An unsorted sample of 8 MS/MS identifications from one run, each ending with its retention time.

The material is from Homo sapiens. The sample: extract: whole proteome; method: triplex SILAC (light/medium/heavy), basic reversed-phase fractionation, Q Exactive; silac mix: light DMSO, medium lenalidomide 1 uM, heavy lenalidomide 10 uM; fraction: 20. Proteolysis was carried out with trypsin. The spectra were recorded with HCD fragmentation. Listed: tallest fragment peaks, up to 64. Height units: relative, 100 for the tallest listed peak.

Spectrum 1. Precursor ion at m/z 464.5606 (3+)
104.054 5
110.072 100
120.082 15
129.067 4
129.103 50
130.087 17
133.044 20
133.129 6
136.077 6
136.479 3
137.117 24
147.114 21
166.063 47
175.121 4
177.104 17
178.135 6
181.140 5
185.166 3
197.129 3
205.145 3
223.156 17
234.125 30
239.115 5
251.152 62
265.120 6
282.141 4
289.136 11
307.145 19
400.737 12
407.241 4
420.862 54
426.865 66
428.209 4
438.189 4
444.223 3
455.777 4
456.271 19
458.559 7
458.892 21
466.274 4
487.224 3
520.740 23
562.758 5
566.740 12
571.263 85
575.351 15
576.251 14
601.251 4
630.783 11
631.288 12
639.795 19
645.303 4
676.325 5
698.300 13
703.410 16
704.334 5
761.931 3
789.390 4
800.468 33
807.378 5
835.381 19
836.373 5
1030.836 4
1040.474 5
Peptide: IHTGERPYMC[Carbamidomethyl]K
Assignment confidence: high
Fragment ions: 104.054 -> imm(M), 110.072 -> imm(H), 129.103 -> y1-H2O+, 130.087 -> y1-NH3+, 133.044 -> imm(C(cam)), 136.077 -> imm(Y), 147.114 -> y1+, 223.156 -> a2+, 239.115 -> internal HT, 251.152 -> b2+, 289.136 -> y2-H2O+, 307.145 -> y2+, 426.865 -> y10+++, 438.189 -> y3+, 444.223 -> internal TGER, 458.559 -> prec-H2O+++, 520.740 -> y8++, 571.263 -> y9++, 601.251 -> y4+, 630.783 -> y10-H2O++, 631.288 -> y10-H2O++ isotope, 639.795 -> y10++, 698.300 -> y5+, 1040.474 -> y8+
Retention time: 18.2 min

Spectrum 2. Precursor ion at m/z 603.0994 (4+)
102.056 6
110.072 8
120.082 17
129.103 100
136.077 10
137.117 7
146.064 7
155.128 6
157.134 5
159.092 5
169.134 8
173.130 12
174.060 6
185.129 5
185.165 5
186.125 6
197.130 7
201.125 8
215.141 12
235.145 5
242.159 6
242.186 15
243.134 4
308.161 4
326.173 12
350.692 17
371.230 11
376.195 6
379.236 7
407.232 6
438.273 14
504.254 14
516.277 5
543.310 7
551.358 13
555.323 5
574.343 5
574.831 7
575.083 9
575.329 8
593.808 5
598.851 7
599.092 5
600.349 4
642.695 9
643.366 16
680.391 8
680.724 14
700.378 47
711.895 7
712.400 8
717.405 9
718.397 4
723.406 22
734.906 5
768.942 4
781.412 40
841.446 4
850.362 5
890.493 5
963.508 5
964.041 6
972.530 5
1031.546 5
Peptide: LKEIFDKIHSLLSGKPVQSGGR
Assignment confidence: high
Fragment ions: 102.056 -> imm(E), 110.072 -> imm(H), 120.082 -> imm(F), 242.186 -> b2+, 350.692 -> y7++, 371.230 -> b3+, 376.195 -> y4+, 504.254 -> y5+, 543.310 -> y11++, 555.323 -> y16+++, 574.831 -> y21++++, 575.083 -> y21++++ isotope, 575.329 -> y21++++ 2nd isotope, 598.851 -> prec-NH3++++, 642.695 -> y18+++, 643.366 -> y13++, 680.391 -> y19+++, 680.724 -> y19+++ isotope, 700.378 -> y7+, 711.895 -> y14++, 712.400 -> y14++ isotope, 723.406 -> y20+++, 972.530 -> y10+
Retention time: 69.9 min

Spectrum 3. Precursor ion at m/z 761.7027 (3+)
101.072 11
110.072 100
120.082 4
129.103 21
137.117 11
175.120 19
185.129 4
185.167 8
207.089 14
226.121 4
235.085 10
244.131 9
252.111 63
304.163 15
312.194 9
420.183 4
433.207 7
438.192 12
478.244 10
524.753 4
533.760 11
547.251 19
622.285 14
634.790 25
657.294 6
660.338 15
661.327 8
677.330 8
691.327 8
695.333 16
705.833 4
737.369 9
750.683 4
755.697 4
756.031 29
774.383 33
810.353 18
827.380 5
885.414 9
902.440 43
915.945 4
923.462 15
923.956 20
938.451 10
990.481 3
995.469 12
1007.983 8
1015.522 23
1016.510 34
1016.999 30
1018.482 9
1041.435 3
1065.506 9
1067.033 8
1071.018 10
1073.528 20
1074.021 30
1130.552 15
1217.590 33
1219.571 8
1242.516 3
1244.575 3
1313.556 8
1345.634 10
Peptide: HNWSGLDKQSDIQNLNEER
Assignment confidence: high
Fragment ions: 101.072 -> imm(Q), 110.072 -> imm(H), 175.120 -> y1+, 235.085 -> b2-NH3+, 244.131 -> internal DK, 252.111 -> b2+, 304.163 -> y2+, 420.183 -> b3-H2O+, 433.207 -> y3+, 438.192 -> b3+, 524.753 -> b9-H2O++, 533.760 -> b9++, 547.251 -> y4+, 634.790 -> b11++, 660.338 -> y5+, 677.330 -> b6-H2O+, 691.327 -> b12++, 695.333 -> b6+, 737.369 -> y12++, 755.697 -> prec-H2O+++, 756.031 -> prec-NH3+++, 774.383 -> y6+, 810.353 -> b7+, 885.414 -> y7-NH3+, 902.440 -> y7+, 923.462 -> y16++, 923.956 -> y16++ isotope, 938.451 -> b8+, 990.481 -> b17++, 1007.983 -> y17-NH3++, 1015.522 -> y8+, 1016.510 -> y17++, 1073.528 -> y18++, 1074.021 -> y18++ isotope, 1130.552 -> y9+, 1217.590 -> y10+, 1345.634 -> y11+
Retention time: 42.3 min

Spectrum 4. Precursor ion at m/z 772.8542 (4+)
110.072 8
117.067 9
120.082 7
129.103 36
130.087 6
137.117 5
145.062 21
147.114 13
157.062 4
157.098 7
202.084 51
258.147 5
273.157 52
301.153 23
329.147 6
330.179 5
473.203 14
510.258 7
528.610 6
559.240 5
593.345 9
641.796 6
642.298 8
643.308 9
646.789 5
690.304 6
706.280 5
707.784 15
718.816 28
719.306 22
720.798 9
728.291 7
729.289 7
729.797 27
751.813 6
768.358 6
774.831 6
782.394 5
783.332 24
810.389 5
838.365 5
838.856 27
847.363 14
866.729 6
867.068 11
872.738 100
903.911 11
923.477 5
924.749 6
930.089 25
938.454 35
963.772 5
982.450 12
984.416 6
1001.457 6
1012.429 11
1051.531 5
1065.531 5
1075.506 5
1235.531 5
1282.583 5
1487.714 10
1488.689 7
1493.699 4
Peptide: SGGVGDPREPLGC[Carbamidomethyl]LQEGSGC[Carbamidomethyl]HPTTESFEK
Assignment confidence: high
Fragment ions: 110.072 -> imm(H), 117.067 -> a2+, 120.082 -> imm(F), 129.103 -> y1-H2O+, 130.087 -> y1-NH3+, 145.062 -> b2+, 147.114 -> y1+, 157.098 -> internal GV, 202.084 -> b3+, 258.147 -> y2-H2O+, 273.157 -> a4+, 301.153 -> b4+, 329.147 -> internal GVGD, 473.203 -> b6+, 510.258 -> y4+, 593.345 -> internal PREPL, 641.796 -> b13++, 642.298 -> b13++ isotope, 646.789 -> y11++, 690.304 -> y12++, 718.816 -> y13++, 768.358 -> prec-H2O++++, 774.831 -> y14-NH3++, 783.332 -> y14++, 838.365 -> b9-NH3+, 838.856 -> y15-NH3++, 847.363 -> y15++, 872.738 -> y23+++, 903.911 -> y16++, 930.089 -> y25+++, 938.454 -> y8+, 1012.429 -> y18++, 1065.531 -> b11+, 1075.506 -> y9+, 1235.531 -> y10+, 1282.583 -> b13+
Retention time: 50.3 min

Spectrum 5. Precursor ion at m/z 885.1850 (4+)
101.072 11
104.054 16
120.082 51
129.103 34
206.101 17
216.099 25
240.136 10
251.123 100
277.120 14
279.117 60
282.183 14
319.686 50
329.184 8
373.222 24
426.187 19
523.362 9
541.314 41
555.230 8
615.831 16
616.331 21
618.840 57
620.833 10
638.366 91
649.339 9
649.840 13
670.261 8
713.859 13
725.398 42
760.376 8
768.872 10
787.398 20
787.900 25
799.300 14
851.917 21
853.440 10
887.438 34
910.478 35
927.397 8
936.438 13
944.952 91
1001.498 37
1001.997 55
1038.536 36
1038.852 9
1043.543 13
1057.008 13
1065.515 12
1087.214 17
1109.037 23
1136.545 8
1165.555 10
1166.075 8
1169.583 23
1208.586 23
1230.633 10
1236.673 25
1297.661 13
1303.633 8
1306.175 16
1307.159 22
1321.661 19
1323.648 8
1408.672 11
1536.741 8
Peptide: MFFEDEKPALLSQIDAEFEKMQGQSPPAPTR
Assignment confidence: high
Fragment ions: 101.072 -> imm(Q), 104.054 -> imm(M), 120.082 -> imm(F), 216.099 -> internal SQ, 251.123 -> a2+, 277.120 -> internal FE, 279.117 -> b2+, 282.183 -> internal PAL, 319.686 -> y6++, 329.184 -> internal LSQ, 373.222 -> y3+, 426.187 -> b3+, 541.314 -> y5+, 555.230 -> b4+, 638.366 -> y6+, 649.339 -> y12++, 649.840 -> y12++ isotope, 670.261 -> b5+, 713.859 -> y13++, 725.398 -> y7+, 760.376 -> b13-NH3++, 768.872 -> b13++, 787.398 -> y14++, 787.900 -> y14++ isotope, 799.300 -> b6+, 851.917 -> y15++, 887.438 -> y16++, 910.478 -> y9+, 927.397 -> b7+, 936.438 -> y17-NH3++, 944.952 -> y17++, 1001.498 -> y18++, 1001.997 -> y18++ isotope, 1038.536 -> y10+, 1057.008 -> y19-NH3++, 1065.515 -> y19++, 1087.214 -> y29+++, 1109.037 -> y20++, 1169.583 -> y11+, 1208.586 -> b10+, 1297.661 -> y12+, 1303.633 -> b11-H2O+, 1306.175 -> y24++, 1321.661 -> b11+, 1408.672 -> b12+, 1536.741 -> b13+
Retention time: 93.2 min

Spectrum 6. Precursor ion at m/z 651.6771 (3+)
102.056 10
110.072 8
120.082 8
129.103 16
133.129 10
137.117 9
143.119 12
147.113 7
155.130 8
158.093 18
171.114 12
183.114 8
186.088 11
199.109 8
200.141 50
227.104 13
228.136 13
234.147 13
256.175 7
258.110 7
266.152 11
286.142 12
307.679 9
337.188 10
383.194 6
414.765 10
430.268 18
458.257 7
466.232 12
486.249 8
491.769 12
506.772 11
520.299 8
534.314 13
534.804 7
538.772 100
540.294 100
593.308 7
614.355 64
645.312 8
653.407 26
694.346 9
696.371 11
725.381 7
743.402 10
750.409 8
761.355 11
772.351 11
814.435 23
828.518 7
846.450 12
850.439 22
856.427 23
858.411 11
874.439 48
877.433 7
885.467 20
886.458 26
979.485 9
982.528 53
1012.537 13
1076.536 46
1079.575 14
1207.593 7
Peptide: VADMKESLPPAAEPSPVSK
Assignment confidence: high
Fragment ions: 102.056 -> imm(E), 129.103 -> y1-H2O+, 143.119 -> a2+, 147.113 -> y1+, 171.114 -> b2+, 199.109 -> internal EP-CO, 227.104 -> internal EP, 234.147 -> y2+, 266.152 -> internal PPA, 286.142 -> b3+, 307.679 -> y6++, 337.188 -> internal PPAA, 430.268 -> y4+, 466.232 -> internal PPAAE, 486.249 -> b9++, 491.769 -> y10++, 540.294 -> y11++, 614.355 -> y6+, 725.381 -> y7-H2O+, 743.402 -> y7+, 761.355 -> b7+, 814.435 -> y8+, 846.450 -> a8+, 856.427 -> b8-H2O+, 874.439 -> b8+, 885.467 -> y9+, 982.528 -> y10+, 1079.575 -> y11+
Retention time: 45.0 min

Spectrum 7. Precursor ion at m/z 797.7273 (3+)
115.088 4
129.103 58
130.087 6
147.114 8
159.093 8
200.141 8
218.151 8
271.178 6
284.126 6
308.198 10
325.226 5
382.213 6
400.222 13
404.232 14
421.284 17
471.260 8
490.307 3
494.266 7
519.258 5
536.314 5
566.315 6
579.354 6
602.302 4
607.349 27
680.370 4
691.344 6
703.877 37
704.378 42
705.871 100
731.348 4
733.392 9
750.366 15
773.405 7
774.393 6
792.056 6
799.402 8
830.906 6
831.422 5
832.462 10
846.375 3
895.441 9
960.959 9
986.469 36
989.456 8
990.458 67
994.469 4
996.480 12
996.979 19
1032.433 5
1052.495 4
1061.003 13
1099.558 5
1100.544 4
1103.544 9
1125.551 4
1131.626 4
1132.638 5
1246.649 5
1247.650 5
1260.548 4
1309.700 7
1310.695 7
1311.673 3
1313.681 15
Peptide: AAKEAMEDGEIDGNKVTLDWAK
Assignment confidence: high
Fragment ions: 115.088 -> a2+, 129.103 -> y1-H2O+, 130.087 -> y1-NH3+, 147.114 -> y1+, 159.093 -> imm(W), 200.141 -> y2-H2O+, 218.151 -> y2+, 271.178 -> b3+, 382.213 -> b4-H2O+, 400.222 -> b4+, 404.232 -> y3+, 471.260 -> b5+, 519.258 -> y4+, 566.315 -> y10++, 602.302 -> b6+, 680.370 -> y12++, 731.348 -> b7+, 733.392 -> y6+, 750.366 -> y20+++, 773.405 -> y14++, 792.056 -> prec-NH3+++, 832.462 -> y7+, 846.375 -> b8+, 895.441 -> y16++, 960.959 -> y17++, 994.469 -> b19++, 996.480 -> y18++, 996.979 -> y18++ isotope, 1032.433 -> b10+, 1052.495 -> y19-NH3++, 1061.003 -> y19++, 1131.626 -> y10+, 1132.638 -> y10+ isotope, 1246.649 -> y11+, 1247.650 -> y11+ isotope, 1260.548 -> b12+
Retention time: 54.7 min

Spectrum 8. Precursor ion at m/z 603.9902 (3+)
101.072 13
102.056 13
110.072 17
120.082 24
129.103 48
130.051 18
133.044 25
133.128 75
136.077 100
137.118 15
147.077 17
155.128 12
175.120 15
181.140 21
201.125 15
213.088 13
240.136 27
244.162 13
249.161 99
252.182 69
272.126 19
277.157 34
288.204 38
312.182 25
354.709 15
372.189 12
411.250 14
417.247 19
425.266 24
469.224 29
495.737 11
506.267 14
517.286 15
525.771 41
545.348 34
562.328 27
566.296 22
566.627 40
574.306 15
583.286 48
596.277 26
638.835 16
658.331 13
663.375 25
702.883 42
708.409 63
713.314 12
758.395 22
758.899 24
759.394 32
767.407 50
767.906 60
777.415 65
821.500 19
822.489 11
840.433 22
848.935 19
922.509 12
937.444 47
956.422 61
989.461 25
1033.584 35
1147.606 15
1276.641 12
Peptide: LYEKENPDIYKELR
Assignment confidence: high
Fragment ions: 102.056 -> imm(E), 136.077 -> imm(Y), 175.120 -> y1+, 213.088 -> internal PD, 249.161 -> a2+, 277.157 -> b2+, 288.204 -> y2+, 354.709 -> y5++, 372.189 -> internal KEN, 411.250 -> y6++, 417.247 -> y3+, 517.286 -> y8++, 545.348 -> y4+, 566.296 -> y13+++, 566.627 -> y13+++ isotope, 574.306 -> y9++, 638.835 -> y10++, 702.883 -> y11++, 708.409 -> y5+, 758.395 -> y12-H2O++, 758.899 -> y12-NH3++, 759.394 -> y12-NH3++ isotope, 767.407 -> y12++, 767.906 -> y12++ isotope, 821.500 -> y6+, 840.433 -> y13-NH3++, 848.935 -> y13++, 989.461 -> b8+, 1033.584 -> y8+, 1147.606 -> y9+, 1276.641 -> y10+
Retention time: 42.0 min